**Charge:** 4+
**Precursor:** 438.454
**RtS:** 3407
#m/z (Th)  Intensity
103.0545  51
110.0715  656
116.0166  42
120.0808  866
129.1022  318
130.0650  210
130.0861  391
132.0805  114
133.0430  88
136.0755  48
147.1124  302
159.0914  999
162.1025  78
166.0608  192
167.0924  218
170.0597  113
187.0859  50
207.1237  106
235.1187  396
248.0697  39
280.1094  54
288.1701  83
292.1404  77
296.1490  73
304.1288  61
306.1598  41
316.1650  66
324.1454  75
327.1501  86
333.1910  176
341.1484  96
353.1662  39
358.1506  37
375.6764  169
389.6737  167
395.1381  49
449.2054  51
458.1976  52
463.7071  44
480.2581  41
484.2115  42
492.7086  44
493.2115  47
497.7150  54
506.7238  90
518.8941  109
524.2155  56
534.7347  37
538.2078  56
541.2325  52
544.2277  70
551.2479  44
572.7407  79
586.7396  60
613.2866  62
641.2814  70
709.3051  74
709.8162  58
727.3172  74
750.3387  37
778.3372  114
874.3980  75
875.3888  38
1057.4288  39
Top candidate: VPHWYH(cam)FSC(cam)FWK (prob. 0.75) / VPH(cam)WYHFSC(cam)FWK (prob. 0.05) / (cam)-VPHWYHFSC(cam)FWK (prob. 0.05)
From protein: Poly [ADP-ribose] polymerase 1 (PARP1, P09874); Species: Homo sapiens; Neutral mass: 1749.787 Da
Fragment assignments for the first candidate:
- 110.0715: immonium H
- 120.0808: immonium F
- 129.1022: y1-H2O
- 130.0861: y1-NH3
- 133.0430: immonium C(cam)
- 136.0755: immonium Y
- 147.1124: y1
- 159.0914: immonium W
- 207.1237: internal PH-CO
- 235.1187: internal PH
- 248.0697: internal SC(cam)
- 296.1490: internal HW-CO
- 316.1650: y2-NH3
- 324.1454: internal HW
- 333.1910: y2
- 358.1506: internal YH(cam)
- 395.1381: internal FSC(cam)
- 480.2581: y3
- 518.8941: y10+++
- 534.7347: y7++
- 544.2277: internal WYH(cam)
- 551.2479: y11+++
- 709.3051: y9++
- 709.8162: b10++
- 727.3172: y5
- 778.3372: internal PHWYH(cam)
- 874.3980: y6

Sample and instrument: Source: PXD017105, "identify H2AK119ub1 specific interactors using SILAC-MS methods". Origin (species): Homo sapiens. The peptides result from digestion with trypsin. MS/MS on Q Exactive, fragmentation by HCD.